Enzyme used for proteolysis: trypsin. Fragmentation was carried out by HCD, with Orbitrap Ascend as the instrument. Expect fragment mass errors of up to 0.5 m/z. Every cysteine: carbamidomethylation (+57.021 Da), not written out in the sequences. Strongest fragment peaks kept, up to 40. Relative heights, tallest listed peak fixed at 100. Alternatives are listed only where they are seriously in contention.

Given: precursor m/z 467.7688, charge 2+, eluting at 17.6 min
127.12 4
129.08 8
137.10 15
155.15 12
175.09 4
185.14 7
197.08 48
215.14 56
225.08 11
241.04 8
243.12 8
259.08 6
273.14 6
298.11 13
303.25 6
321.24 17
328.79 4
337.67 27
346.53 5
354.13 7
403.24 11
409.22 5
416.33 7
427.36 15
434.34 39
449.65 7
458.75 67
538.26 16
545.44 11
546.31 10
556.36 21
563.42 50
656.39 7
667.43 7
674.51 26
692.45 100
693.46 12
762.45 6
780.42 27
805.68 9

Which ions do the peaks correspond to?
155.15 -> y1, 321.24 -> y2, 434.34 -> y3, 563.42 -> y4, 692.45 -> y5, 805.68 -> y6, 403.24 -> y6++, 243.12 -> b2, 780.42 -> b6, 137.10 -> y1-H2O, 303.25 -> y2-H2O, 416.33 -> y3-H2O, 545.44 -> y4-H2O, 674.51 -> y5-H2O, 337.67 -> y5-H2O++, 225.08 -> b2-H2O, 354.13 -> b3-H2O, 762.45 -> b6-H2O, 215.14 -> a2, 458.75 -> parent-H2O++, 693.46 -> y5 isotope

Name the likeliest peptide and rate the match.
ELEEIR(+10)K(+8)
Reliability: 95%
Close rivals: ELEELR(+10)K(+8), 5%
These differ only by I and L, which have the same mass.

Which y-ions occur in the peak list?
y1, y2, y3, y4, y5 and y6.

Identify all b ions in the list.
b2 and b6.